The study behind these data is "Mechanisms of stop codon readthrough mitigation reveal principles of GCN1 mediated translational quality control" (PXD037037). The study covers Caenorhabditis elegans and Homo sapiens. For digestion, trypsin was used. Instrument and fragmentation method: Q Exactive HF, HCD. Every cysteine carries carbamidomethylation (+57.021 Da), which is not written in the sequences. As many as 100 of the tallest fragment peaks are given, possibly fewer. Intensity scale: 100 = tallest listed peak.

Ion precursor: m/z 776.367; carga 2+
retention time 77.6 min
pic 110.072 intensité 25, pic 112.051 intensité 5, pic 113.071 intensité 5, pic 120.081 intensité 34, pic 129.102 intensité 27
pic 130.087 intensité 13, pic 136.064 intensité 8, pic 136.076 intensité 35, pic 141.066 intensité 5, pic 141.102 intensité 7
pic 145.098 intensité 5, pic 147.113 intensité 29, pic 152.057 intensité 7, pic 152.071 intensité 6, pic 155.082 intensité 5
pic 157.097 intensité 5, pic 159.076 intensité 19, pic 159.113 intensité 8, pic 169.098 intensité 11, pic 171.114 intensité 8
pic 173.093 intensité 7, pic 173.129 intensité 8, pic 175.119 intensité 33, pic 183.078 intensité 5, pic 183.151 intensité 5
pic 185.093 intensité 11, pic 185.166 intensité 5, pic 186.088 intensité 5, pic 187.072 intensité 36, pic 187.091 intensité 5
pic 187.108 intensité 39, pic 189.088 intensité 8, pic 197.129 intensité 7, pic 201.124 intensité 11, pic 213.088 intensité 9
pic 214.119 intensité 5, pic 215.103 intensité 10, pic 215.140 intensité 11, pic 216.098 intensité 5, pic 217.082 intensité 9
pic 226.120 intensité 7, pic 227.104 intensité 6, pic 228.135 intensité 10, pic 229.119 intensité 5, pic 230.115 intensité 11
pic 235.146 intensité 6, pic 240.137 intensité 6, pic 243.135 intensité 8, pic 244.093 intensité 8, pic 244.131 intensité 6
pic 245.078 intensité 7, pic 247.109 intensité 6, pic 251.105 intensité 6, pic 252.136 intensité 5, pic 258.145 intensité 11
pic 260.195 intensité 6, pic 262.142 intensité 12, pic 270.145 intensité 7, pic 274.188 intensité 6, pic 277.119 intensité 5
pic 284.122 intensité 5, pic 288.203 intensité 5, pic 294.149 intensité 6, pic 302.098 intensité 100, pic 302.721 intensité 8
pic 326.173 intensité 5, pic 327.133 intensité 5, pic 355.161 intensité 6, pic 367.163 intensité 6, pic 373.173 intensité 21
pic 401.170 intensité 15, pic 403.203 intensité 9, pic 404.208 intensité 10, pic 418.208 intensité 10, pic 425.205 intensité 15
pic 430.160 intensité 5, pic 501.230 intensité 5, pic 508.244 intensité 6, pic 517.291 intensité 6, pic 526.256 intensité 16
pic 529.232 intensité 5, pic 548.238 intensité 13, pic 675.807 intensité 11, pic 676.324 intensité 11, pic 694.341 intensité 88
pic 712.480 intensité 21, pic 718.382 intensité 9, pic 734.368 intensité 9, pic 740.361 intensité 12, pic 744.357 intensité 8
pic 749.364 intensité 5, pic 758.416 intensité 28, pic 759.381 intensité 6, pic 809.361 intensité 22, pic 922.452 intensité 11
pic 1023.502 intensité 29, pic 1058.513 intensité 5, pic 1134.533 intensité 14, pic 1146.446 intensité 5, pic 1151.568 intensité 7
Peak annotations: 129.10 (y1-H2O+), 130.09 (y1-NH3+), 136.08 (immonium Y), 147.11 (y1+), 159.08 (a2+), 187.07 (b2+), 244.13 (y2-H2O+), 252.14 (int. PAT-H2O), 262.14 (y2+), 270.15 (int. PAT), 284.12 (int. DPA), 302.10 (b3+), 326.17 (int. IDP), 373.17 (a4+), 401.17 (b4+), 425.21 (y3+), 501.23 (a5+), 508.24 (y4-H2O+), 526.26 (y4+), 529.23 (b5+), 548.24 (int. PATYD), 676.32 (y6-H2O+), 694.34 (y6+), 809.36 (y7+), 922.45 (y8+), 1023.50 (y9+), 1134.53 (y10-NH3+), 1151.57 (y10+)
Proposed sequence: GEDVQTIDPATYDK, probability 0.99
Modifications: none; Molecular formula: C66H102N16O27; Monoisotopic mass: 1550.7100 Da; Explained intensity: 47%; Bonds covered: 11 of 13; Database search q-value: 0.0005; Protein match: Electron transfer flavoprotein-ubiquinone oxidoreductase, mitochondrial (let-721, Q11190); Location: 403-416; Species: Caenorhabditis elegans; Order taken from the database: G1-E2, P9-A10